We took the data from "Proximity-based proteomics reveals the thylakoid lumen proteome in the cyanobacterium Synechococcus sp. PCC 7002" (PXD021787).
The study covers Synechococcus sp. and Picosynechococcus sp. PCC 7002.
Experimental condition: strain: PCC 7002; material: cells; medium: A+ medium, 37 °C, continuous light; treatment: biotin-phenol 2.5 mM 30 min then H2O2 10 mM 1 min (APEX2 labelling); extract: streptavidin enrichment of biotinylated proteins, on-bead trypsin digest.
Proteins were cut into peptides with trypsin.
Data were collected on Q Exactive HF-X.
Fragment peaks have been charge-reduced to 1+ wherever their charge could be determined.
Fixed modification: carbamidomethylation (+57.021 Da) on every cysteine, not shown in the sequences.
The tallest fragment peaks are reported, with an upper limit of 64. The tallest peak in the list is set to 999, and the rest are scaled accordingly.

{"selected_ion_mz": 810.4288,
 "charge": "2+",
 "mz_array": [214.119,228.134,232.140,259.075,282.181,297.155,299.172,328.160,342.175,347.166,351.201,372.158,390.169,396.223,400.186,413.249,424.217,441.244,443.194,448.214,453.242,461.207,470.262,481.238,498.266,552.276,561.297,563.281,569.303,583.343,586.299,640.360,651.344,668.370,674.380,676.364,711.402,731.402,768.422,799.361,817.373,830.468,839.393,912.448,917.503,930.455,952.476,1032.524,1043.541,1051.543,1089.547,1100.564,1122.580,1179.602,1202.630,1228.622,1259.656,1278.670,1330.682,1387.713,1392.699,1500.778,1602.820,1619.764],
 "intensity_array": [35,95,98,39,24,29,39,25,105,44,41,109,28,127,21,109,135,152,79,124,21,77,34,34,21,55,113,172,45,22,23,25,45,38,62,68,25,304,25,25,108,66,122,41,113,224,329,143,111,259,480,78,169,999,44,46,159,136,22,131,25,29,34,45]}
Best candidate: GGLNVGAVLM[Dioxidation]LPDGFK
Posterior probability: 90%
Alternative assignments: nothing close
Modified residues: dioxidation on M10; Calculated mass: 1618.8389 Da; Error: +2.6 ppm; Share of listed intensity explained: 50%; Stretches of unproven order: G1-L3, P12-D13, G14-K16
Identified fragments:
m/z 214.119: int NV
m/z 228.134: b_3+
m/z 342.175: b_4+
m/z 351.201: y_3+
m/z 413.249: a_5+
m/z 424.217: b_5-NH3+
m/z 441.244: b_5+
m/z 448.214: y_4-H2O+
m/z 481.238: b_6-NH3+
m/z 498.266: b_6+
m/z 552.276: b_7-NH3+
m/z 563.281: y_5+
m/z 569.303: b_7+
m/z 651.344: b_8-NH3+
m/z 668.370: b_8+
m/z 676.364: y_6+
m/z 839.393: y_7+
m/z 952.476: y_8+
m/z 1051.543: y_9+
m/z 1122.580: y_10+
m/z 1179.602: y_11+
m/z 1278.670: y_12+